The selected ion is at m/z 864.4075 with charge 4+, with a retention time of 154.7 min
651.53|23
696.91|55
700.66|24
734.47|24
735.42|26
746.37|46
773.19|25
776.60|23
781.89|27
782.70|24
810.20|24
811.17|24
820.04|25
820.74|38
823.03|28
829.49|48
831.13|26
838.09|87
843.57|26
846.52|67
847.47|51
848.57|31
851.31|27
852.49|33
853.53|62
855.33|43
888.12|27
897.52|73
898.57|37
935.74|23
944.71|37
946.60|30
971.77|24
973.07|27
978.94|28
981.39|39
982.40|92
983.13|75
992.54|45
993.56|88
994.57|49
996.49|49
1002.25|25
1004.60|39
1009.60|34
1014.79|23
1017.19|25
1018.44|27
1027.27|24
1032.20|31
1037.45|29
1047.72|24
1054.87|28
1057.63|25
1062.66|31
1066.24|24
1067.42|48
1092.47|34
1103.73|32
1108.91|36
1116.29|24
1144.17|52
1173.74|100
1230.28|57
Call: TSFDYSGSEYAIAVPEREEVDIVDMEDIFK
Confidence in the match: 90%
Formula: C153H228N34O55S
Mass error: +5.8 ppm
Matched intensity: 24%
Cleavages seen: 8 of 29
Neutral mass: 3453.601 Da
Fragment matches: {"y5": 651.53, "y7": 897.52, "y8": 996.49, "y16²⁺": 982.40, "y17²⁺": 1032.20, "y18²⁺": 1067.42, "b20²⁺": 1116.29, "b21²⁺": 1173.74, "b22²⁺": 1230.28, "b19-H2O²⁺": 1057.63, "b18²⁺ or y26³⁺": 1002.25, "y7 iso1": 898.57}

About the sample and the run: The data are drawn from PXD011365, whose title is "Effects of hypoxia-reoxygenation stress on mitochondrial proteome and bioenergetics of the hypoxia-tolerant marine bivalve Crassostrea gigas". Organism(s): Magallana gigas. Sample conditions: material: gill mitochondria; extract: phosphoprotein-enriched mitochondrial proteins. Protein digestion was performed with trypsin. Fragmentation used: CID. Fragment m/z values are accurate only to about 0.5.